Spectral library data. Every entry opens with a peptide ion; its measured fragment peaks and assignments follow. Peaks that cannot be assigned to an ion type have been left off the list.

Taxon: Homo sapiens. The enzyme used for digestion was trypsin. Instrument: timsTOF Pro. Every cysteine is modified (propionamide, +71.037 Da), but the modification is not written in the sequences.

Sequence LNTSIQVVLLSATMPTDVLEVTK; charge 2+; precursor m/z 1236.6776
248.161 5 y2
347.236 5 y3
511.288 8 b5-H2O
657.351 10 b6
738.411 18 b7-H2O
756.425 31 b7
837.483 4 b8-H2O
838.470 4 b8-NH3
855.492 16 b8
968.582 41 b9
1001.550 37 y9
1002.557 45 y9 M+1
1063.637 5 b10-H2O
1081.653 33 b10
1132.590 33 y10
1168.690 7 b11
1221.715 5 b12-H2O
1227.687 10 parent-H2O++
1233.637 17 y11
1239.709 4 b12
1304.682 13 y12
1340.760 9 b13
1391.705 10 y13
1453.807 8 b14-H2O
2472.367 100 parent
Posterior probability: 0.99